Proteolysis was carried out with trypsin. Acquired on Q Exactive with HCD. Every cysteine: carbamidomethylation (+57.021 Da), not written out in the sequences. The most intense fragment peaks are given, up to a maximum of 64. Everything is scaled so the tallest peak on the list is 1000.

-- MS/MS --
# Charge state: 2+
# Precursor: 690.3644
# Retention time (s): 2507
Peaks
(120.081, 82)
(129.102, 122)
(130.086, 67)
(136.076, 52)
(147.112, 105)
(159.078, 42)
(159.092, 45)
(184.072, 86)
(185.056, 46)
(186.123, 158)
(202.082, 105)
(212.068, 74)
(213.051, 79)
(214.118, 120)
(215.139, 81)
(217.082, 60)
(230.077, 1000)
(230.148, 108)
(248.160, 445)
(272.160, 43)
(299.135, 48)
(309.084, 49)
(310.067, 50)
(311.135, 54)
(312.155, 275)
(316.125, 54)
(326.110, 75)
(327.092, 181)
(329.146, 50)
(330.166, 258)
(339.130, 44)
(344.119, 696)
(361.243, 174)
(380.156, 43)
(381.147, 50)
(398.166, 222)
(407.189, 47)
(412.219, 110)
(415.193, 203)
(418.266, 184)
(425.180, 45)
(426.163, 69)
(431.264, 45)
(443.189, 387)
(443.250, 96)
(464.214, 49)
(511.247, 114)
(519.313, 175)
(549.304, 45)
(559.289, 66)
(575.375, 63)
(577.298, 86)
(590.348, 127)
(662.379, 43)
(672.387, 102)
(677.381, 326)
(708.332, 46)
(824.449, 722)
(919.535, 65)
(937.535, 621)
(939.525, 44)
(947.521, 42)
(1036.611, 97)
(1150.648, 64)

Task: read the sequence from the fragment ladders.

Converting the precursor at m/z 690.3644 (2+) to neutral mass gives 1378.714 Da.

Reading from the C-terminal end, the y series starts at water plus a proton (19.018):
y1 147.112: +128.094 = K
y2 248.160: +101.048 = T
y3 361.243: +113.083 = L/I
y4 418.266: +57.023 = G
y5 519.313: +101.047 = T
y6 590.348: +71.035 = A
y7 677.381: +87.033 = S
y8 824.449: +147.068 = F
y9 937.535: +113.086 = L/I
y11 1150.648: +213.113 = possibly G + R, or N + V (order not shown)
Spacing between the final y ion and MH+: 229.07 = possibly D + N (order not shown)

Reading from the N-terminal end, the b series starts at a proton (1.007):
b2 230.077: +229.070 = possibly D + N (order not shown)
b3 344.119: +114.042 = N
b4 443.189: +99.070 = V

Combined: [229.070 Da]NVLFSATGLTK. These steps give only the mass of each gap. I and L are not distinguished.

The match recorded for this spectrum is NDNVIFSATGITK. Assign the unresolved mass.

229.070 = ND (calculated 229.070)
Total: 1378.709 Da calculated, 1378.714 Da from the precursor.

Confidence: confident
Ions assigned: Imm-F at 120.08; y1-H2O+ at 129.10; y1-NH3+ at 130.09; y1+ at 147.11; SA internal at 159.08; NV-CO internal at 186.12; a2+ at 202.08; b2-H2O+ at 212.07; b2-NH3+ at 213.05; NV internal at 214.12; IT internal at 215.14; b2+ at 230.08; y2-H2O+ at 230.15; y2+ at 248.16; TGI internal at 272.16; a3+ at 316.13; b3-H2O+ at 326.11; b3-NH3+ at 327.09; DNV internal at 329.15; b3+ at 344.12; y3+ at 361.24; FSAT internal at 407.19; a4+ at 415.19; y4+ at 418.27; b4-H2O+ at 425.18; b4-NH3+ at 426.16; b4+ at 443.19; y5+ at 519.31; y6+ at 590.35; y7+ at 677.38; y8+ at 824.45; y9+ at 937.54; y11+ at 1150.65